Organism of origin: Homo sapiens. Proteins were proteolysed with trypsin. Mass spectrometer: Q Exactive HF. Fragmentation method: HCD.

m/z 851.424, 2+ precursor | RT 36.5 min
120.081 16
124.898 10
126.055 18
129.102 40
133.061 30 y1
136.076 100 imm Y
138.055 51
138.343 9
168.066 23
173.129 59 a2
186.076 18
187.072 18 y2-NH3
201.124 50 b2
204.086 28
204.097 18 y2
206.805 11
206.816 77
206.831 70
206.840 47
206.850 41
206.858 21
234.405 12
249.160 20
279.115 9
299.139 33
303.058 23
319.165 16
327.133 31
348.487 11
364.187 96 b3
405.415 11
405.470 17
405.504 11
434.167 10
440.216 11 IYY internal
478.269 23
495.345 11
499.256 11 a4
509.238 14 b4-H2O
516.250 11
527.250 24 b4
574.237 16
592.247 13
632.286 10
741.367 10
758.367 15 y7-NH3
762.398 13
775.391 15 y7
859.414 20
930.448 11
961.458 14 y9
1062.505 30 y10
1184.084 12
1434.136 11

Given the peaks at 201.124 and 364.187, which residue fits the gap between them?
Gap: 163.063 | Match: tyrosine (Y) | Residue mass: 163.063

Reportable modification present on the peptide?
No modification to report.

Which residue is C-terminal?
The residue is asparagine (N).

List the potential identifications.
* SIYYITGESKEQVAN [very high, 99%]

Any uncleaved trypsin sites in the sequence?
1 missed: after K10.

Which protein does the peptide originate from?
Heat shock protein HSP 90-beta (HSP90AB1, P08238), residues 482 to 496 (other genes whose proteins hold it: 1).